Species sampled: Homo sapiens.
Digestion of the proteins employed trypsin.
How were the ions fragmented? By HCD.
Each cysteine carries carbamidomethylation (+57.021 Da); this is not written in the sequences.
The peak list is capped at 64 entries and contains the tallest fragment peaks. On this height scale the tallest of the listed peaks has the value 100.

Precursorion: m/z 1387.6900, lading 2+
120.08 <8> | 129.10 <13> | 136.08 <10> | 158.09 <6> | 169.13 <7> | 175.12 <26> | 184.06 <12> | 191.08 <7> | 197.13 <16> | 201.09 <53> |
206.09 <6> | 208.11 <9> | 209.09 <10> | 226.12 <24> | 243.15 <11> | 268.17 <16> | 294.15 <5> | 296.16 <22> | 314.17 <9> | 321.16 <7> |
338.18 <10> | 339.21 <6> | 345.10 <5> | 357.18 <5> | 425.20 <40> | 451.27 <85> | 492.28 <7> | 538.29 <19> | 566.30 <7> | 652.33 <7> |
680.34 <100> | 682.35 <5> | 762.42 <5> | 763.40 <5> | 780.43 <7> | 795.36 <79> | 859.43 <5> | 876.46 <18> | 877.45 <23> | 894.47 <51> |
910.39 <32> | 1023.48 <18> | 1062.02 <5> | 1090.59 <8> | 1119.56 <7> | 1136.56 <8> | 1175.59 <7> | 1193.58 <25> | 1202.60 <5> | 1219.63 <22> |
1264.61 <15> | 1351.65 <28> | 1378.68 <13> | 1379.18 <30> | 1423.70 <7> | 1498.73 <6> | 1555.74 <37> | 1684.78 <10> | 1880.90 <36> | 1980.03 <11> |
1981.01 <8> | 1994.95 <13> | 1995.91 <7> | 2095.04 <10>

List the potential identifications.
[-17.0265]-QLAELNKNPVEGFSAGLIDDNDLYR
Match probability: 99%

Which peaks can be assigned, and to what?
- 120.08: F immonium
- 136.08: Y immonium
- 158.09: y1-17
- 175.12: y1
- 197.13: a2
- 201.09: int AE
- 243.15: int NK
- 268.17: a3
- 296.16: b3
- 314.17: int LAE
- 321.16: y2-17
- 338.18: y2
- 345.10: int DDN
- 425.20: b4
- 451.27: y3
- 538.29: b5
- 566.30: y4
- 652.33: b6
- 680.34: y5
- 762.42: b7-18
- 763.40: b7-17
- 780.43: b7
- 795.36: y6
- 876.46: b17^2+
- 877.45: b8-17
- 894.47: b8
- 910.39: y7
- 1023.48: y8
- 1062.02: y19^2+
- 1090.59: b10
- 1136.56: y9
- 1175.59: y21^2+
- 1193.58: y10
- 1202.60: b11-17
- 1219.63: b11
- 1264.61: y11
- 1351.65: y12
- 1378.68: precursor-18^2+
- 1379.18: precursor-17^2+
- 1498.73: y13
- 1555.74: y14
- 1684.78: y15
- 1880.90: y17
- 1980.03: b19
- 1994.95: y18
- 2095.04: b20